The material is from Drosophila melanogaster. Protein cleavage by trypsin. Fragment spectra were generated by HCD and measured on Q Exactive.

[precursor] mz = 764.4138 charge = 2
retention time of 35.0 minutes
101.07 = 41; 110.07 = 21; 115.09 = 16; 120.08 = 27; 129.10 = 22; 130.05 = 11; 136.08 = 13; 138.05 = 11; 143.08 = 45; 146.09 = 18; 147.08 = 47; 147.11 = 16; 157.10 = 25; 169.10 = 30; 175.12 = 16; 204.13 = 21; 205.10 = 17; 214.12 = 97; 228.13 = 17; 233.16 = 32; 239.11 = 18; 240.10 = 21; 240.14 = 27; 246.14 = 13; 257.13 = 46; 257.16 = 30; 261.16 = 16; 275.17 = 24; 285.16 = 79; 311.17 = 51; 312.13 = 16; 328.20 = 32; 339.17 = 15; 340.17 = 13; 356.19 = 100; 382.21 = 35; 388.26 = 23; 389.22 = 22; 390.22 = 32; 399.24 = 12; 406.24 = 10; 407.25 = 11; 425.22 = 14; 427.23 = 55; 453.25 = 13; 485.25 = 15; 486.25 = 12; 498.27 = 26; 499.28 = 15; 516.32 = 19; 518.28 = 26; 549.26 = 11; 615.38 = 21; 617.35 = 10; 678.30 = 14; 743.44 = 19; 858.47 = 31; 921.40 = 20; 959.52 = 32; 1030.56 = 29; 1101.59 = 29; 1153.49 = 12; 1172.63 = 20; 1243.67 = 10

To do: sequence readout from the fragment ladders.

The precursor m/z of 764.4138 at charge 2+ translates to a neutral mass of 1526.813 Da.

The y series is read from the C-terminus and starts from water plus a proton (19.018):
y1 147.11: +128.09 = K
y2 204.13: +57.02 = G
y3 275.17: +71.04 = A
y4 388.26: +113.09 = L/I
y5 516.32: +128.06 = Q
y6 615.38: +99.06 = V
y7 743.44: +128.06 = Q
y8 858.47: +115.03 = maybe D
y9 959.52: +101.05 = T
y10 1030.56: +71.04 = A
y11 1101.59: +71.03 = A
y12 1172.63: +71.04 = A
y13 1243.67: +71.04 = A
Between the last y ion and the whole peptide (MH+): 284.15 = a gap consistent with Q + R

We read the b series from the N-terminus, starting from a proton (1.007):
b2 143.08: +142.07 = maybe A + A
b3 214.12: +71.04 = A
b4 285.16: +71.04 = A
b5 356.19: +71.03 = A
b6 427.23: +71.04 = A
b7 498.27: +71.04 = A

These singly charged ions give only part of the sequence: (142.07 Da)AAAAAAT(115.03 Da)QVQLAGK. Each L may be isoleucine.

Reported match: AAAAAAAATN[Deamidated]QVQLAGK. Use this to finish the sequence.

AA accounts for the 142.07 gap (calc. 142.074).
N[Deamidated] accounts for the 115.03 gap (calc. 115.027).
The whole peptide comes to 1526.805 Da, against 1526.813 measured.

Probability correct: 90%
Peak assignments: 356.19 (b5+), 214.12 (b3+), 285.16 (b4+), 427.23 (b6+), 143.08 (b2+), 101.07 (imm. Q), 959.52 (y9+), 328.20 (a5+), 858.47 (y8+), 257.16 (y3-H2O+), 1030.56 (y10+), 1101.59 (y11+), 498.27 (b7+), 275.17 (y3+), 388.26 (y4+), 129.10 (y1-H2O+), 204.13 (y2+), 615.38 (y6+), 1172.63 (y12+), 743.44 (y7+), 516.32 (y5+), 228.13 (QV internal), 147.11 (y1+), 115.09 (a2+), 499.28 (y5-NH3+), 1243.67 (y13+)